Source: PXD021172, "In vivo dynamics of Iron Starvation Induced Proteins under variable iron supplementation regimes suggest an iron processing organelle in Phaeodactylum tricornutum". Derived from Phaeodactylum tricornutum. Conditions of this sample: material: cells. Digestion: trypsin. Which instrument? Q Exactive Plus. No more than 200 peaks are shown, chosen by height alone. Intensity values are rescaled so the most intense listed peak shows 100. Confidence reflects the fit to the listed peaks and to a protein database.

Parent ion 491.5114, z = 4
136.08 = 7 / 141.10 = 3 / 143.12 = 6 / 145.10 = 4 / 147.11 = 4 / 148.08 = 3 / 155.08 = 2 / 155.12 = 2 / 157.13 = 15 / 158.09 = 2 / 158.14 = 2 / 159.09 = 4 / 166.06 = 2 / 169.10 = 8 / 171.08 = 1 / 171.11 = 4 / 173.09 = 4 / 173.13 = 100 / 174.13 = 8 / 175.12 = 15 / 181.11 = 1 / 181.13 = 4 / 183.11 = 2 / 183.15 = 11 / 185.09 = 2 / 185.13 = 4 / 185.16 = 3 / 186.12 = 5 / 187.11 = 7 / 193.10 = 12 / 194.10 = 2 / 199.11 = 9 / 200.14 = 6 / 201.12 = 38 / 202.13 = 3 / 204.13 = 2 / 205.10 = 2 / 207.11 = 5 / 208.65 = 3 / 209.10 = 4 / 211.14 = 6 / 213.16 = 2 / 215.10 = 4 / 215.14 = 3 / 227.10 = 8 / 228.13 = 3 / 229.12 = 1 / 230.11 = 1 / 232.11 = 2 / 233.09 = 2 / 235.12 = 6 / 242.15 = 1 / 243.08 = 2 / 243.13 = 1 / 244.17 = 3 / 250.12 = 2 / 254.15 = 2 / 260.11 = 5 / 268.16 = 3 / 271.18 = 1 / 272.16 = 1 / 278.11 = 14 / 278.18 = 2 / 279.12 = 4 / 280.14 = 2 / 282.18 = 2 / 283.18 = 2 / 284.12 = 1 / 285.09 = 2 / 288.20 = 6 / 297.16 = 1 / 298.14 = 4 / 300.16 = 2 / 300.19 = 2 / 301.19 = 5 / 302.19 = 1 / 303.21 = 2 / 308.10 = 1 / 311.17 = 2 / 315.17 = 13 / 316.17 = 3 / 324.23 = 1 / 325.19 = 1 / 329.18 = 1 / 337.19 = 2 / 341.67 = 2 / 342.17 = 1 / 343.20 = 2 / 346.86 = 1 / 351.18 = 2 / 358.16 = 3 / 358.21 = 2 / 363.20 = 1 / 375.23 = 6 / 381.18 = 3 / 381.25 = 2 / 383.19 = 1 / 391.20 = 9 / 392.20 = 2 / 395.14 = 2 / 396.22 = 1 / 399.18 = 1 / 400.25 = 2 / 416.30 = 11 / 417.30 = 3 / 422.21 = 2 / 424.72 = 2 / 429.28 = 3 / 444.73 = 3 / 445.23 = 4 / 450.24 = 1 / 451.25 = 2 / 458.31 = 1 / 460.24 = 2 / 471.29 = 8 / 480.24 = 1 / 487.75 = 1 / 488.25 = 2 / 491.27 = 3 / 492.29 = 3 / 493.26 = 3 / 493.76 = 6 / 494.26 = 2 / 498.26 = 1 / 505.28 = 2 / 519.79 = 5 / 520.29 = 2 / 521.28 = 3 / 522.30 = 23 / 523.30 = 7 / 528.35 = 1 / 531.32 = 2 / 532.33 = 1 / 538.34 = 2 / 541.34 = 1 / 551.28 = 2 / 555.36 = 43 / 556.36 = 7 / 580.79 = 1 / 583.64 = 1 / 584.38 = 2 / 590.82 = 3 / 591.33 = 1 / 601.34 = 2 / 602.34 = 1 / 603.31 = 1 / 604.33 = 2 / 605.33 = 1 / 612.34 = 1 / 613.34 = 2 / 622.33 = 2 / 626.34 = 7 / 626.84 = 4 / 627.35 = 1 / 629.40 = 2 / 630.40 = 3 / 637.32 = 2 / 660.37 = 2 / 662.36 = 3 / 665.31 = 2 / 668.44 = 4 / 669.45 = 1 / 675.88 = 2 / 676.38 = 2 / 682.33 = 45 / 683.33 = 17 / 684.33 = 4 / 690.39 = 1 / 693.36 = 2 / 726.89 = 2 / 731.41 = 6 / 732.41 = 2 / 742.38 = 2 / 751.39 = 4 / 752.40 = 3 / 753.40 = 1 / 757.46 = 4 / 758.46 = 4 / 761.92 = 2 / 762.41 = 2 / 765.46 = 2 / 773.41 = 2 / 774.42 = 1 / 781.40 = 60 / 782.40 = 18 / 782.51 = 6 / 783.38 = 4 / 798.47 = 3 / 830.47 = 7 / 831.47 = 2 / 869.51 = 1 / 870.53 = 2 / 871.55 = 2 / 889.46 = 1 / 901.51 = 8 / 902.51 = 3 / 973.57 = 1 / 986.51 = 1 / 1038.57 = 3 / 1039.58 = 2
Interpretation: VDPEATVAAAHAVAEDLRK - probable, 90%
Modified residues: none | Elemental formula: C84H139N25O29 | Theoretical neutral mass: 1962.0171 Da | Mass error: -0.3 ppm | Intensity explained: 12% | Backbone bonds with an ion: 14 of 18 | Source protein: Cation efflux protein cytoplasmic domain-containing protein (PTTT1_LOCUS55249, A0A8J9U0V6) | Species: Phaeodactylum tricornutum
Ions assigned: y_1+ (147.11), a_2+ (187.11), y_3-NH3++ (200.14), y_3++ (208.65), b_2+ (215.10), y_2+ (303.21), y_9+++ (346.86), y_3+ (416.30), y_3+ isotope (417.30), y_8++ (451.25), y_9++ (519.79), y_9++ isotope (520.29), y_4+ (531.32), y_17+++ (583.64), y_11++ (590.82), y_11++ isotope (591.33), y_12++ (626.34), y_12++ isotope (626.84), y_5+ (660.37), y_13++ (675.88), y_13++ isotope (676.38), y_6+ (731.41), y_6+ isotope (732.41), y_15++ (761.92), b_8+ (783.38), y_7+ (830.47), y_7+ isotope (831.47), y_8+ (901.51), y_8+ isotope (902.51), y_9+ (1038.57), y_9+ isotope (1039.58)